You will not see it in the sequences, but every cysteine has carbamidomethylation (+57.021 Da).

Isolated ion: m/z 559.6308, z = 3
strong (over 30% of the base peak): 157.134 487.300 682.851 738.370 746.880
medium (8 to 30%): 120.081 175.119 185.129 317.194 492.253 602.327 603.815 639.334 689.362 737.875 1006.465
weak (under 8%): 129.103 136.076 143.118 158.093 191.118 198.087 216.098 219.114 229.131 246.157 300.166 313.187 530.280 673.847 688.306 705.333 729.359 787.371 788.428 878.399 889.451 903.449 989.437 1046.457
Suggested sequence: AIQSAFRDVSDGLAAR [99%]
Modifications: none | Monoisotopic mass: 1675.8642 Da | Precursor error: +3.8 ppm | Bonds covered: 13 of 15 | Measured neutral mass: 1675.871 Da | Order not shown by the fragments: A1-I2, G12-L13
Labelled peaks:
ion	m/z
imm. F	120.08
a2	157.13
y1-NH3	158.09
y1	175.12
b2	185.13
int AF-CO	191.12
int QS-H2O	198.09
int QS	216.10
int AF	219.11
y2-NH3	229.13
y2	246.16
y3-NH3	300.17
b3	313.19
y3	317.19
y5	487.30
y10^2	530.28
y6	602.33
y11^2	603.82
y12^2	639.33
y13-H2O^2	673.85
y13^2	682.85
y7	689.36
y14-H2O^2	737.88
y14-NH3^2	738.37
y14^2	746.88
y8	788.43
b8	889.45
y9	903.45

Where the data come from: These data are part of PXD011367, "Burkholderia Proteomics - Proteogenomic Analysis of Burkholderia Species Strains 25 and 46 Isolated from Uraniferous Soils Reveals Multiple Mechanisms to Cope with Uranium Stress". The sample was taken from Burkholderia sp. H5.7(2011). Conditions of this sample: strain: SRS-46; genome: SAMN08567954; material: cells; treatment: untreated (no uranium); dose: 0 µM uranium; time: 1 day; medium: 4 M medium with 0.04% yeast extract. Cleavage enzyme: trypsin. Note that the instrument was Q Exactive.